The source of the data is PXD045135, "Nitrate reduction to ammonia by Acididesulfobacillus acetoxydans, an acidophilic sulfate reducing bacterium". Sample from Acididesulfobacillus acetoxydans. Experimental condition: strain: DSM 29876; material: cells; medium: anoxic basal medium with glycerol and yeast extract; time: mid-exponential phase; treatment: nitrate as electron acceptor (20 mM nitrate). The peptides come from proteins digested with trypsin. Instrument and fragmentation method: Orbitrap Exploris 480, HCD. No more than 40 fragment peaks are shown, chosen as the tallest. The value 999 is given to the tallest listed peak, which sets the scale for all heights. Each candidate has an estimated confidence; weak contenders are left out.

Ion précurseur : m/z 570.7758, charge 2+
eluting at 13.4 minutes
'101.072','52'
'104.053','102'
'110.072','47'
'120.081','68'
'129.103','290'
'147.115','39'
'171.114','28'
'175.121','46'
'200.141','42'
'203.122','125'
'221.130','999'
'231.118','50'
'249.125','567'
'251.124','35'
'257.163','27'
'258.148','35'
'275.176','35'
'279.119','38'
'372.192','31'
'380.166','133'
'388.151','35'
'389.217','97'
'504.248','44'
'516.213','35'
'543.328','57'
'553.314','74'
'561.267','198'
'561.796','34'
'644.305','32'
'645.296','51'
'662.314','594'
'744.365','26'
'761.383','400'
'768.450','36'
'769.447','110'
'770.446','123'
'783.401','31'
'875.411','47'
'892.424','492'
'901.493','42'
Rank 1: TFMVTGDNQK (prob. 0.99)
Modifications: none
Calculated monoisotopic mass: 1139.5281 Da
Mass error: +7.8 ppm
Share of listed intensity explained: 84%
Bonds covered: 8 of 9
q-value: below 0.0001
Source protein: Copper-exporting P-type ATPase (DEACI_1058, A0A8S0Y287)
Protein positions: 800-809
Organism: Acididesulfobacillus acetoxydans
Precursor neutral mass: 1139.537 Da
Stretches of unproven order: T1-F2
Marked peaks: {"147.115": "y1", "275.176": "y2", "389.217": "y3", "504.248": "y4", "561.267": "y5", "662.314": "y6", "761.383": "y7", "892.424": "y8", "249.125": "b2", "380.166": "b3", "129.103": "y1-H2O", "257.163": "y2-H2O", "258.148": "y2-NH3", "372.192": "y3-NH3", "644.305": "y6-H2O", "221.130": "a2", "203.122": "int MV-CO", "231.118": "int MV", "251.124": "int FM-CO", "279.119": "int FM", "388.151": "int TGDN", "101.072": "imm. Q", "104.053": "imm. M", "120.081": "imm. F"}